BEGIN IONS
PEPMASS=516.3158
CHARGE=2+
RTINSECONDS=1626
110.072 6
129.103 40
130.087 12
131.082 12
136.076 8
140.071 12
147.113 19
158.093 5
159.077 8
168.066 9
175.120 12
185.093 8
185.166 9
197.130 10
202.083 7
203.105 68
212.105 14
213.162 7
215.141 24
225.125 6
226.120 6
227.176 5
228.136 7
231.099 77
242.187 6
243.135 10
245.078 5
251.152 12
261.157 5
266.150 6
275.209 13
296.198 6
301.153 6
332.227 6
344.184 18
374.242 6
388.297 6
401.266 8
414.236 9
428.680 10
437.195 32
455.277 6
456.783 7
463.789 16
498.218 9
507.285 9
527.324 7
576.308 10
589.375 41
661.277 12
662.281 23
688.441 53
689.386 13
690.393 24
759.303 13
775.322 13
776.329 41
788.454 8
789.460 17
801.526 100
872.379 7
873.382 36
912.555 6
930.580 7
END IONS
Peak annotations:
| m/z | ion |
|---|---|
| 147.113 | y1 |
| 275.209 | y2 |
| 388.297 | y3 |
| 589.375 | y5 |
| 688.441 | y6 |
| 801.526 | y7 |
| 401.266 | y7++ |
| 930.580 | y8 |
| 231.099 | b2 |
| 344.184 | b3 |
| 129.103 | y1-H2O |
| 130.087 | y1-NH3 |
| 912.555 | y8-H2O |
| 456.783 | y8-H2O++ |
| 203.105 | a2 |
| 185.166 | internal LV-CO |
| 202.083 | internal SN |
| 213.162 | internal LV |
| 215.141 | internal Q[+0.9840]L-CO |
| 228.136 | internal NL |
| 242.187 | internal LK |
| 243.135 | internal Q[+0.9840]L |
| 301.153 | internal VSN |
| 414.236 | internal LVSN |
Rank 1: TQ[+0.9840]LVSNLKK [firm, 99%]
Modifications: deamidation on Q2 | Elemental formula: C45H82N12O15 | Monoisotopic mass: 1030.6023 Da | Precursor mass error: +14.3 ppm | Stretches of unproven order: S5-N6

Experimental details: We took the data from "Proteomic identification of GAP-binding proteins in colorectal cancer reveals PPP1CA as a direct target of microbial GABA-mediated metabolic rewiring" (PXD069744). The sample material stems from Homo sapiens. The sample: strain: RKO; material: cell lysate; health: colorectal cancer; treatment: glyceraldehyde 3-phosphate. The proteins were cleaved with trypsin. Acquisition: HCD on Orbitrap Fusion Lumos.